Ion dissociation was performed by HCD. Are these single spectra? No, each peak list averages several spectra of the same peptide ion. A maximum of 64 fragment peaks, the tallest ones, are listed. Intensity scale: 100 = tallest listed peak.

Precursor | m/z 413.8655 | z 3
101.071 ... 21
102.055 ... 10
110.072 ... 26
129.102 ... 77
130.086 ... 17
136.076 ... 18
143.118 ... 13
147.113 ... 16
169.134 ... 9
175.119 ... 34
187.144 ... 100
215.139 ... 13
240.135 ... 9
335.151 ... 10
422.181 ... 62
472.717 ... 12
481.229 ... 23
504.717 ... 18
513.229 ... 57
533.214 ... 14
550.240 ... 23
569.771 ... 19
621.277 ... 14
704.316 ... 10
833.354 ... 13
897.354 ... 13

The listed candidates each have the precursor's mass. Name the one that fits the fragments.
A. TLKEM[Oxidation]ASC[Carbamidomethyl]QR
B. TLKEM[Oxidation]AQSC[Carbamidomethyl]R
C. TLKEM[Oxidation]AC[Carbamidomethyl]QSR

Chosen: B (TLKEM[Oxidation]AQSC[Carbamidomethyl]R).

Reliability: 99%
Explained peaks: imm Q at 101.071, imm E at 102.055, y1 at 175.119, a2 at 187.144, b2 at 215.139, y2 at 335.151, y3 at 422.181, y8-CH4SO 2+ at 481.229, y8-NH3 2+ at 504.717, y8 2+ at 513.229, y4-NH3 at 533.214, y4 at 550.240, y9 2+ at 569.771, y5 at 621.277, y6-CH4SO at 704.316, y7-CH4SO at 833.354, y7 at 897.354